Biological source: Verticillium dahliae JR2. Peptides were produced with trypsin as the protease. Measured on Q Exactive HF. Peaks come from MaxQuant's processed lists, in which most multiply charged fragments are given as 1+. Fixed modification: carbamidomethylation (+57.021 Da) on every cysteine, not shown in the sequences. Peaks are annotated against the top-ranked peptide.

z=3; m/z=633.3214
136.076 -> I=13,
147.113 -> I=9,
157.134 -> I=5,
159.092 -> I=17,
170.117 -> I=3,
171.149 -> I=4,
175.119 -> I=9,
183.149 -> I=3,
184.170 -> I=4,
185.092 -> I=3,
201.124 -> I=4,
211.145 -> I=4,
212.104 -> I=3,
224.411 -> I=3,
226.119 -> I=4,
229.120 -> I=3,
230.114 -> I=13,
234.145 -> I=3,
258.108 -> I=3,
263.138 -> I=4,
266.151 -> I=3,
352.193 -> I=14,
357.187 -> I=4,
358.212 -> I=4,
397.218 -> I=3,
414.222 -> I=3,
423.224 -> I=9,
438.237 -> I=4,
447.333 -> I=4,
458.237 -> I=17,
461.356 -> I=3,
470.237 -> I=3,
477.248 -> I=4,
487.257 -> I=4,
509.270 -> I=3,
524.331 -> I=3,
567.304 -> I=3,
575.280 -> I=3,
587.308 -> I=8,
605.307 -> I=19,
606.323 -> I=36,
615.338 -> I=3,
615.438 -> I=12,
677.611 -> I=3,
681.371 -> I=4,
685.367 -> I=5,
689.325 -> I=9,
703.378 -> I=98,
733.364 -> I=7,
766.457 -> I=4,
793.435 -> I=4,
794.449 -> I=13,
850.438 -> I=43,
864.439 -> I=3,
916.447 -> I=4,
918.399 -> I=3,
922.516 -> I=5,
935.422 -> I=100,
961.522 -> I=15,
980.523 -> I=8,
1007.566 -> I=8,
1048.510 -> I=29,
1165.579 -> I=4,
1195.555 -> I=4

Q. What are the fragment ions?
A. 147.11 -> y1, 234.15 -> y2, 438.24 -> y4, 509.27 -> y5, 606.32 -> y6, 703.38 -> y7, 352.19 -> y7++, 850.44 -> y8, 1165.58 -> y11, 357.19 -> b3, 458.24 -> b4, 605.31 -> b5, 733.36 -> b6, 935.42 -> b8, 1048.51 -> b9, 1195.56 -> b10, 685.37 -> y7-H2O, 918.40 -> b8-NH3, 201.12 -> internal-DI-CO, 229.12 -> internal-DI, 266.15 -> internal-PPA, 358.21 -> internal-IFP, 470.24 -> internal-PPAFG

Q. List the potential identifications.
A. RAETFQSDIFPPAFGSK (confidence 99%)

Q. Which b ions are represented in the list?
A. b3, b4, b5, b6, b8, b9 and b10.

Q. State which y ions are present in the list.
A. y1, y2, y4, y5, y6, y7, y8 and y11.

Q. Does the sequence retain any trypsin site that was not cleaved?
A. Missed after R1; count 1.